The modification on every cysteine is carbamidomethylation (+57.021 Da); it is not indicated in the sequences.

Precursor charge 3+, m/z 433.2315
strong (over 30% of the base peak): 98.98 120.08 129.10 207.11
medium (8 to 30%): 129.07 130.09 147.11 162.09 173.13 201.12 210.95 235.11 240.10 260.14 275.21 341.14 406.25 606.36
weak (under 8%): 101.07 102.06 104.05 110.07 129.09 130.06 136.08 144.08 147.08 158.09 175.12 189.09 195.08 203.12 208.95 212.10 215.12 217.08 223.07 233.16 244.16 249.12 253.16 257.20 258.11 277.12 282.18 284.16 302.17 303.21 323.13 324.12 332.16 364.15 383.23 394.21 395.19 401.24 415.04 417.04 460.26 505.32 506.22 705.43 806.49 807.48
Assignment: SFEQTVTVMKK, probability 99%
PTMs: none; Formula: C57H96N14O18S; Theoretical neutral mass: 1296.6748 Da; Precursor mass error: -1.6 ppm; Intensity explained: 72%; Cleavages seen: 9 of 10; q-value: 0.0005; Protein match: MIB/HERC2 domain-containing protein (DPMN_077952, A0A9D3YQA5)
Interpreted peaks:
m/z 147.11: y1
m/z 275.21: y2
m/z 406.25: y3
m/z 505.32: y4
m/z 253.16: y4^2
m/z 606.36: y5
m/z 705.43: y6
m/z 806.49: y7
m/z 235.11: b2
m/z 364.15: b3
m/z 129.10: y1-H2O
m/z 130.09: y1-NH3
m/z 257.20: y2-H2O
m/z 207.11: a2
m/z 173.13: TV-CO internal
m/z 201.12: TV internal
m/z 240.10: EQ-H2O internal
m/z 249.12: FE-CO internal
m/z 258.11: EQ internal
m/z 260.14: MK internal
m/z 277.12: FE internal
m/z 284.16: TVT-H2O internal
m/z 302.17: TVT internal
m/z 332.16: TVM internal
m/z 401.24: TVTV internal
m/z 460.26: TVMK internal
m/z 506.22: FEQT internal
m/z 101.07: immonium Q
m/z 102.06: immonium E
m/z 104.05: immonium M
m/z 120.08: immonium F

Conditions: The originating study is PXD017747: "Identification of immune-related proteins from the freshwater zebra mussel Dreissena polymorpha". This one is from Dreissena polymorpha. Protein cleavage by trypsin. The mass spectrometer used for acquisition was Q Exactive HF.